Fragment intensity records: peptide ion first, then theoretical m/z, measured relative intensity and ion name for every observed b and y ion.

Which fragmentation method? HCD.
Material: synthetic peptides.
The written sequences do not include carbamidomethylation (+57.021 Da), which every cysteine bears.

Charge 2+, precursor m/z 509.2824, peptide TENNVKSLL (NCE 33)
132.102 [670] = y1
231.098 [1000] = b2
245.186 [130] = y2
332.218 [40] = y3
345.140 [100] = b3
387.193 [50] = b7^2
458.759 [20] = y8^2
459.183 [180] = b4
460.313 [730] = y4
558.252 [290] = b5
559.381 [250] = y5
673.424 [160] = y6
686.347 [50] = b6
773.379 [370] = b7
787.467 [580] = y7
886.463 [140] = b8
916.510 [50] = y8

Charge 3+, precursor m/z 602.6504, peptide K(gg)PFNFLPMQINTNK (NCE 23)
147.113 [20] = y1
261.156 [30] = y2
295.169 [20] = y5^2
362.203 [10] = y3
374.692 [70] = b5^2
431.235 [150] = b6^2
473.245 [830] = y8^2
476.246 [60] = y4
479.761 [60] = b7^2
529.787 [30] = y9^2
545.281 [30] = b8^2
589.330 [110] = y5
601.309 [70] = b4
609.310 [50] = b9^2
665.852 [20] = b10^2
717.389 [140] = y6
733.877 [20] = y12^2
748.378 [610] = b5
773.398 [10] = b12^2
782.403 [10] = y13^2
848.429 [80] = y7
861.462 [440] = b6
945.482 [1000] = y8
1089.555 [10] = b8

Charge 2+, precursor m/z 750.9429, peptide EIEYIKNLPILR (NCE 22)
175.119 [240] = y1
243.134 [120] = b2
288.203 [50] = y2
372.177 [370] = b3
427.285 [40] = y7^2
483.827 [40] = y8^2
498.340 [590] = y4
535.240 [570] = b4
565.358 [540] = y9^2
611.424 [170] = y5
629.880 [760] = y10^2
648.324 [390] = b5
686.422 [300] = y11^2
725.467 [920] = y6
776.419 [50] = b6
853.562 [1000] = y7
890.462 [110] = b7
966.646 [440] = y8
1003.546 [310] = b8
1129.709 [240] = y9
1258.752 [110] = y10
1326.767 [100] = b11

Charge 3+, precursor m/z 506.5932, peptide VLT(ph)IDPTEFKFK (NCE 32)
147.113 [330] = y1
213.160 [210] = b2
294.181 [330] = y2
394.174 [110] = b3
400.221 [100] = y6^2
422.276 [140] = y3
448.747 [990] = y7^2
506.261 [330] = y8^2
569.345 [490] = y4
622.285 [200] = b5
698.387 [440] = y5
799.435 [350] = y6
896.488 [1000] = y7
1011.515 [460] = y8
1124.599 [100] = y9

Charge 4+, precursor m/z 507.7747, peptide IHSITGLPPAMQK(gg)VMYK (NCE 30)
147.113 [170] = y1
251.150 [80] = b2
310.176 [140] = y2
338.182 [60] = b3
361.713 [20] = b7^2
436.226 [80] = y10^3
441.217 [100] = y3
451.266 [30] = b4
521.265 [40] = y7^2
540.285 [100] = y4
552.314 [20] = b5
605.310 [360] = y9^2
609.336 [440] = b6
639.002 [20] = y16^3
653.836 [1000] = y10^2
722.420 [210] = b7
782.423 [50] = y5
910.482 [20] = y6
1041.522 [40] = y7
1112.559 [30] = y8
1209.612 [30] = y9

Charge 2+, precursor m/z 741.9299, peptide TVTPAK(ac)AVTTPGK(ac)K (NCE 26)
147.113 [20] = y1
201.123 [150] = b2
302.171 [100] = b3
471.293 [160] = y4
507.303 [20] = y9^2
542.822 [20] = y10^2
572.340 [50] = y5
591.348 [1000] = y11^2
640.366 [20] = b6
641.872 [570] = y12^2
673.388 [110] = y6
711.404 [30] = b7
772.456 [90] = y7
810.472 [10] = b8
843.493 [170] = y8
1013.599 [60] = y9
1084.636 [40] = y10
1181.689 [260] = y11
1282.737 [70] = y12

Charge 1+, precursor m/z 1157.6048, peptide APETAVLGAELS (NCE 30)
106.050 [30] = y1
169.097 [60] = b2
298.140 [140] = b3
399.187 [690] = b4
470.225 [530] = b5
569.293 [1000] = b6
589.319 [120] = y6
682.377 [380] = b7
739.398 [360] = b8
810.436 [230] = b9
939.478 [470] = b10
1052.562 [110] = b11

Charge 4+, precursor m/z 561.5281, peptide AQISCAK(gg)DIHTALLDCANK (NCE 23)
147.113 [30] = y1
200.103 [450] = b2
261.156 [60] = y2
304.129 [30] = y5^2
313.187 [50] = b3
332.193 [50] = y3
360.671 [30] = y6^2
492.223 [80] = y4
503.255 [20] = y9^2
538.275 [40] = y13^3
546.287 [60] = b14^3
561.954 [890] = y14^3
571.785 [40] = y10^2
607.250 [190] = y5
615.298 [60] = y15^3
628.327 [110] = y11^2
644.309 [450] = y16^3
682.003 [1000] = y17^3
685.840 [80] = y12^2
705.843 [70] = b12^2
720.334 [160] = y6
724.689 [40] = y18^3
762.385 [160] = b13^2
806.909 [70] = y13^2
833.419 [80] = y7
842.428 [70] = y14^2
904.456 [40] = y8
922.443 [70] = y15^2
965.959 [50] = y16^2

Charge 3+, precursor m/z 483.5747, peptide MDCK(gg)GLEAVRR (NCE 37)
166.114 [20] = y2^2
175.119 [710] = y1
247.075 [140] = b2
251.166 [190] = y4^2
315.688 [80] = y5^2
331.220 [50] = y2
372.230 [70] = y6^2
400.741 [1000] = y7^2
407.105 [40] = b3
430.288 [40] = y3
501.326 [140] = y4
521.809 [300] = y8^2
601.825 [1000] = y9^2
630.368 [70] = y5
659.338 [1000] = y10^2
800.474 [110] = y7

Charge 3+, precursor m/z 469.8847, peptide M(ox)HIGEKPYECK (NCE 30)
147.113 [150] = y1
285.102 [350] = b2
307.143 [370] = y2
348.655 [950] = y5^2
398.186 [230] = b3
412.702 [100] = y6^2
436.186 [140] = y3
455.207 [80] = b4
505.734 [380] = y8^2
562.276 [510] = y9^2
584.250 [320] = b5
599.249 [340] = y4
630.806 [250] = y10^2
696.302 [1000] = y5
712.345 [150] = b6
824.397 [40] = y6
1010.461 [100] = y8

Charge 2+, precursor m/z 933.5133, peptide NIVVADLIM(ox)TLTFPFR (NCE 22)
175.119 [20] = y1
228.134 [130] = b2
327.203 [190] = b3
419.240 [1000] = y3
426.271 [130] = b4
497.308 [30] = b5
566.309 [360] = y4
612.335 [40] = b6
667.356 [330] = y5
725.419 [90] = b7
770.416 [30] = y13^2
780.440 [40] = y6
819.950 [100] = y14^2
838.503 [70] = b8
881.488 [100] = y7
985.539 [30] = b9
1028.523 [230] = y8
1086.586 [30] = b10
1141.607 [160] = y9
1199.670 [140] = b11
1254.692 [30] = y10
1300.718 [110] = b12
1369.718 [210] = y11
1440.755 [240] = y12
1447.786 [70] = b13
1539.824 [230] = y13
1638.892 [80] = y14